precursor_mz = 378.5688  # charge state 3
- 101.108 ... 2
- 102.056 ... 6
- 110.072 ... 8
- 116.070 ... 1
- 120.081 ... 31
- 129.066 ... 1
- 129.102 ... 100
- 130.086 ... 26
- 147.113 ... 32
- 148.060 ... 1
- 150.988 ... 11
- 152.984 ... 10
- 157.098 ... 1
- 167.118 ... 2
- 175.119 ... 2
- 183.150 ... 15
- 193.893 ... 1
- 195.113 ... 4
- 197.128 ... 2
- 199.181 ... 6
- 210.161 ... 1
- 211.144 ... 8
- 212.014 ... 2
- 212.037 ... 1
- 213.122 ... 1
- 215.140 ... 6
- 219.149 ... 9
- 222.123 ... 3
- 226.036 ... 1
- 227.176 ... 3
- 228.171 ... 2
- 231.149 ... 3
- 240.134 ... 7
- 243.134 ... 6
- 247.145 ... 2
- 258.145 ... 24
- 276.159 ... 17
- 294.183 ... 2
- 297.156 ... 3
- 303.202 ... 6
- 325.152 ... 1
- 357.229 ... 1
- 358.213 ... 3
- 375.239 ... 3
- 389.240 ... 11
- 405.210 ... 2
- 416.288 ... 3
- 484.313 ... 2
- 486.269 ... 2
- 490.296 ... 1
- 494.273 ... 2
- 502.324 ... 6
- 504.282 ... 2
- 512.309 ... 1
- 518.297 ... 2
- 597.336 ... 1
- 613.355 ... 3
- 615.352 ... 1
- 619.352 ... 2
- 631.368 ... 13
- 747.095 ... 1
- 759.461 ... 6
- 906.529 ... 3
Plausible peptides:
1. KVFKELIEK - high
Modified residues: none
Elemental formula: C54H92N12O14
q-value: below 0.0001
Protein's organism: Bacillus subtilis
Precursor neutral mass: 1132.685 Da
Explained peaks:
mz,ion
129.102,y1-H2O
147.113,y1
120.081,Imm-F
130.086,y1-NH3
258.145,y2-H2O
276.159,y2
631.368,y5
389.240,y3
219.149,internal VF-CO
211.144,b2-NH3
102.056,Imm-E
215.140,internal EL-CO
199.181,internal LI-CO
502.324,y4
243.134,internal EL
759.461,y6
227.176,internal LI
375.239,b3
358.213,b3-NH3
613.355,y5-H2O
906.529,y7
504.282,internal VFKE
247.145,internal VF
484.313,y4-H2O
228.171,b2
101.108,a1
518.297,internal FKEL
615.352,b5-NH3
210.161,b2-H2O
357.229,b3-H2O

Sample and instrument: Origin (species): Bacillus subtilis subsp. subtilis str. 168. The sample: strain: 168. The proteins had been digested by trypsin. MS/MS acquired on Q Exactive.